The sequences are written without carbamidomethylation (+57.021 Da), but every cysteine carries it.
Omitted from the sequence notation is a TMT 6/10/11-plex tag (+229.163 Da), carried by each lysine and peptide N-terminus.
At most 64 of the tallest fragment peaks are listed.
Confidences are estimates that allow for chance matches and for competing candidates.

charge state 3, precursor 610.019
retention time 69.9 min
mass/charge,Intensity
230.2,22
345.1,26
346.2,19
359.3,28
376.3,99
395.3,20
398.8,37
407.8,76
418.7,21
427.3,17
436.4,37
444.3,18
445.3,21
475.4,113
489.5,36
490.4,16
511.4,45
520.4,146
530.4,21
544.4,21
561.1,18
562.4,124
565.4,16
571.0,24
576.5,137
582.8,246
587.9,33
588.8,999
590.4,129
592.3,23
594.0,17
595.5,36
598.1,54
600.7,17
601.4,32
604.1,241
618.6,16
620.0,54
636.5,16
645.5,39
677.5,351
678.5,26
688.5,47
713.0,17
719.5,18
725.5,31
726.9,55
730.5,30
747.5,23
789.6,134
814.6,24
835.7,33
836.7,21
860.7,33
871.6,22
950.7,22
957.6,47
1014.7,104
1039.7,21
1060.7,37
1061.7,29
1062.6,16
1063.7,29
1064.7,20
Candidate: LM[Oxidation]VVTPAGHSDVK
Estimated confidence: very high, 99%
Modifications: oxidation on M2
Molecular formula: C75[13C]8H140N18[15N]2O23S
Matched intensity: 45%
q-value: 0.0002
Protein match: General transcription factor IIH subunit 4 (GTF2H4, Q92759)
Position in protein: 440-452
Organism: Homo sapiens
Observed mass: 1827.035 Da
Residues whose order the peaks leave open: L1-V4, P6-A7
Annotation:
ion	m/z
y1-NH3	359.3
y1	376.3
y5++	407.8
y6++	436.4
y2	475.4
y8++	520.4
y9++	571.0
b9++	576.5
y3	590.4
p-H2O+++	604.1
b10++	620.0
y4	677.5
y4 13C	678.5
b4	688.5
b12++	726.9
b5	789.6
y5	814.6
y6	871.6
b7	957.6
b8	1014.7
y8	1039.7

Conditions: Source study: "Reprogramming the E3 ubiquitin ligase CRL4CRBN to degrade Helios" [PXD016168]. The origin of the sample is Homo sapiens. The sample: run type: fraction series; strain: Jurkat; material: cells; health: T-cell acute lymphoblastic leukemia cell line; time: 4 hours; tmt channels: vehicle (DMSO) x3, ALV1 1 µM, ALV2 1 µM; fraction: 20. The proteins underwent trypsin digestion. Setup: Orbitrap Fusion Lumos, CID. Fragment tolerance: 0.5 m/z.